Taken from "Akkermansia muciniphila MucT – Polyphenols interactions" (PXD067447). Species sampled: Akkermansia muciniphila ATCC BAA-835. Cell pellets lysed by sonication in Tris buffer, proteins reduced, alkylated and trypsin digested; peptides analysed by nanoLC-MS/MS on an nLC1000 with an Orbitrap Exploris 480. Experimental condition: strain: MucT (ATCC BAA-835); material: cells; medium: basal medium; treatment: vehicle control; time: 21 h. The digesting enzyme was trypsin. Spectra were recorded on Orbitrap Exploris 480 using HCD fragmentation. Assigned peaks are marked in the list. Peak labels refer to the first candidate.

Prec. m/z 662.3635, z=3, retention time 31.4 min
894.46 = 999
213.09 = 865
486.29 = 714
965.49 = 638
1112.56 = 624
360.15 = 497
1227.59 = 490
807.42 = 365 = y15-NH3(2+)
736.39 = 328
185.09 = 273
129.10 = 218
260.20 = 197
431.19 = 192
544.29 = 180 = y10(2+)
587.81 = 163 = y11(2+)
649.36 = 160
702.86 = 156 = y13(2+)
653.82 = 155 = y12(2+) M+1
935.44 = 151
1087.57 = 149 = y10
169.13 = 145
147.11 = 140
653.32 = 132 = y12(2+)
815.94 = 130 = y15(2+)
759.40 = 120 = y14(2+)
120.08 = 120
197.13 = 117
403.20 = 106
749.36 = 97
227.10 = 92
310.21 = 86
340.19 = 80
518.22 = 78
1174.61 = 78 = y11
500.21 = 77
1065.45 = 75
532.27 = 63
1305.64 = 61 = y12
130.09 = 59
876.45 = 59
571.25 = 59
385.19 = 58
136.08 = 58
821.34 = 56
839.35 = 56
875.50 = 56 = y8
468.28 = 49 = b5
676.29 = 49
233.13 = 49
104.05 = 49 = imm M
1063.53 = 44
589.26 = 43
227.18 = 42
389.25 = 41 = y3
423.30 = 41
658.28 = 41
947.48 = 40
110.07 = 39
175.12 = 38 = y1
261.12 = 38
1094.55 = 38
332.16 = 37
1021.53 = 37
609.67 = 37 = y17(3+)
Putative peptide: GTPVLLVMSPDGSKVDTLR (confidence 0.99)
PTMs: none | Elemental formula: C86H149N23O28S | Monoisotopic mass: 1984.0663 Da | Mass error: +1.2 ppm | Matched intensity: 19% | Backbone bonds with an ion: 10 of 18 | Species: Akkermansia muciniphila | Measured neutral mass: 1984.069 Da | Residues whose order the peaks leave open: G1-T2, P3-V4, P10-D11, G12-D16, T17-L18